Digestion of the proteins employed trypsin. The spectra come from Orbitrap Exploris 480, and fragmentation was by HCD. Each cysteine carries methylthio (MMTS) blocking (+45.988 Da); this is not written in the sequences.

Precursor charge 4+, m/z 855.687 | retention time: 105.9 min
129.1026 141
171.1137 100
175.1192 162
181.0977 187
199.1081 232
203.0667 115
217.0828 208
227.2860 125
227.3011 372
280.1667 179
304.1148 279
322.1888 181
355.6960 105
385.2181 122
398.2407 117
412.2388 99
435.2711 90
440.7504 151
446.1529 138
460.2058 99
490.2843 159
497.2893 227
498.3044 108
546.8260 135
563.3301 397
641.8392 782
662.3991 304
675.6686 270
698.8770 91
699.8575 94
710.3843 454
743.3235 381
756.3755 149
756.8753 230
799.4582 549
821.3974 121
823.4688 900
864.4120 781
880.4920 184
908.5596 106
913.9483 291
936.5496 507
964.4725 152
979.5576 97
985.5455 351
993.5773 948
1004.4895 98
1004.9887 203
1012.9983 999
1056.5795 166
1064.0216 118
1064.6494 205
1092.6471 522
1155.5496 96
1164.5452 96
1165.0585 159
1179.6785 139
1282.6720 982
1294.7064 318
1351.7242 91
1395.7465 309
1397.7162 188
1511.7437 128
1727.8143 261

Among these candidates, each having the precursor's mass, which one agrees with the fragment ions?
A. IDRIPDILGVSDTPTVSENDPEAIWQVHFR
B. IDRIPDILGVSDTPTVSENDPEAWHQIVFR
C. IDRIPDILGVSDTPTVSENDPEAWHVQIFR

Candidate C. Totals of matched b and y ions: 30 for A, 32 for B and 34 for C.

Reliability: firm, 99%
Interpreted peaks: [(175.1192, "y1"), (322.1888, "y2"), (435.2711, "y3"), (563.3301, "y4"), (662.3991, "y5"), (799.4582, "y6"), (985.5455, "y7"), (1056.5795, "y8"), (1282.6720, "y10"), (641.8392, "y10++"), (1397.7162, "y11"), (1511.7437, "y12"), (756.3755, "y12++"), (1727.8143, "y14"), (864.4120, "y14++"), (913.9483, "y15++"), (964.4725, "y16++"), (1012.9983, "y17++"), (675.6686, "y17+++"), (1164.5452, "y20++"), (385.2181, "b3"), (498.3044, "b4"), (710.3843, "b6"), (355.6960, "b6++"), (823.4688, "b7"), (412.2388, "b7++"), (936.5496, "b8"), (993.5773, "b9"), (497.2893, "b9++"), (1092.6471, "b10"), (546.8260, "b10++"), (1179.6785, "b11"), (1294.7064, "b12"), (1395.7465, "b13"), (1004.4895, "y17-NH3++"), (1155.5496, "y20-H2O++"), (908.5596, "a8"), (1064.6494, "a10"), (171.1137, "internal LG"), (181.0977, "internal TP-H2O"), (199.1081, "internal TP"), (203.0667, "internal SD"), (217.0828, "internal DT"), (304.1148, "internal SDT"), (446.1529, "internal SEND"), (756.8753, "y12++ 13C"), (1004.9887, "y17-NH3++ 13C")]